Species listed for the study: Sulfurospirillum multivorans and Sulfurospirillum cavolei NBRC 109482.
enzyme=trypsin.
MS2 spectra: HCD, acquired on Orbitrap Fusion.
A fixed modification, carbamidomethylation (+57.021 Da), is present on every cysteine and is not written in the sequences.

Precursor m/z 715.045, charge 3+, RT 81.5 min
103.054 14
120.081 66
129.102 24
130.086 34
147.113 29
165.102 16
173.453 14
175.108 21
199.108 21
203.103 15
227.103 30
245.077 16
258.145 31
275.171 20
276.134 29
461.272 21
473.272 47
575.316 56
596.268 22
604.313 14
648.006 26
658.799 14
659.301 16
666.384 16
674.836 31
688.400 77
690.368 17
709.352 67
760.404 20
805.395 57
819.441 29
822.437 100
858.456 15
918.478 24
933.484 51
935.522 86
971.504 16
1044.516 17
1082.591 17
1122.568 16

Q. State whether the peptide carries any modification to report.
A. No, none to report.

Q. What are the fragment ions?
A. {"y1": 147.113, "y2": 275.171, "y4": 461.272, "y5": 575.316, "y6": 688.400, "y7": 819.441, "y8": 933.484, "b2": 245.077, "b5": 596.268, "b6": 709.352, "b7": 822.437, "b8": 935.522, "b9": 1082.591, "y1-H2O": 129.102, "y1-NH3": 130.086, "y2-NH3": 258.145, "y9-NH3": 1044.516, "internal FQ": 276.134, "immonium F": 120.081}

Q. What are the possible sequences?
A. DEITHLLIFQNMINSVQK
Conf.: secure, 99%
Close rivals: n/a